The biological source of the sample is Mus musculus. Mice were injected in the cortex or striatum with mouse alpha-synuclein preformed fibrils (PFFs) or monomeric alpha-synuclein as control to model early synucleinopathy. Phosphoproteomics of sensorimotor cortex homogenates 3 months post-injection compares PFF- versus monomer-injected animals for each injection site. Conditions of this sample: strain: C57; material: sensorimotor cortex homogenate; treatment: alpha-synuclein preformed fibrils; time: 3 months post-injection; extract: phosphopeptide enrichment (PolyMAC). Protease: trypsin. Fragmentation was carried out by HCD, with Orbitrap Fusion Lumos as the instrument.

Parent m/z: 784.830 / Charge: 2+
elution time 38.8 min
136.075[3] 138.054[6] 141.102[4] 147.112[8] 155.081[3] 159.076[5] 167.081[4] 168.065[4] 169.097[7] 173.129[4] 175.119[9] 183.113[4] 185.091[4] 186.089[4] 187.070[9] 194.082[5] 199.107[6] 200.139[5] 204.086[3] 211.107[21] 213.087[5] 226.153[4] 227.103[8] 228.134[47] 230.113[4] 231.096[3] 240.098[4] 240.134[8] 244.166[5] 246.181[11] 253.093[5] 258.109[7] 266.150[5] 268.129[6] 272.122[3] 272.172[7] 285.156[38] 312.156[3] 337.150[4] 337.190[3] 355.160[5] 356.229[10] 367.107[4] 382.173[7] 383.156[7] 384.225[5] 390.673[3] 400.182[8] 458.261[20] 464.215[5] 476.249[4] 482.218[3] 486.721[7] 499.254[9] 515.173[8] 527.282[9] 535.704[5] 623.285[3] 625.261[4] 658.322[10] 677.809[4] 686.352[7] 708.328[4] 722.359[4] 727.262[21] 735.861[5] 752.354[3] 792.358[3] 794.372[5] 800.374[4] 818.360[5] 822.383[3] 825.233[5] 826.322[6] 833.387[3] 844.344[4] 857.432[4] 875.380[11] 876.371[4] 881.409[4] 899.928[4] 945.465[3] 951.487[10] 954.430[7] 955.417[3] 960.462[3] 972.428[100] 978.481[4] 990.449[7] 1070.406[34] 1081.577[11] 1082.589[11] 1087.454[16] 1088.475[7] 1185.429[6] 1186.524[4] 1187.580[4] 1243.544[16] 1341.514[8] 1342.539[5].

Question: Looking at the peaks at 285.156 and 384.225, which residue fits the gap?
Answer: They sit 99.069 apart, and that matches valine (V) (residue mass 99.068).

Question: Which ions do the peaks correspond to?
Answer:
147.112,y1+ +K
246.181,y2+ +V
458.261,y4+ +PD
625.261,y5+ +S[Phospho]
1070.406,y9+
535.704,y9++
1185.429,y10+ +D
1341.514,y12+ +GV
228.134,b2+ +VQ
285.156,b3+ +G
384.225,b4+ +V
499.254,b5+ +D
527.282,y5-H3PO4+
658.322,y6-H3PO4+
818.360,y7-H3PO4+
875.380,y8-H3PO4+
972.428,y9-H3PO4+
486.721,y9-H3PO4++
1087.454,y10-H3PO4+
1186.524,y11-H3PO4+
1243.544,y12-H3PO4+
211.107,b2-NH3+
268.129,b3-NH3+
482.218,b5-NH3+
200.139,a2+
356.229,a4+
155.081,int. PG
185.091,int. DP-CO
186.089,int. QG
213.087,int. DP
272.122,int. GVD
312.156,int. VDP
400.182,int. QGVD

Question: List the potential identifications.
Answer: VQGVDPGC[Carbamidomethyl]MS[Phospho]PDVK
Confidence: high, 99%

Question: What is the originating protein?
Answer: LIM domain kinase 1 (Limk1, P53668), residues 201 to 214.

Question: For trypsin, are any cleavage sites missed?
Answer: The peptide contains none.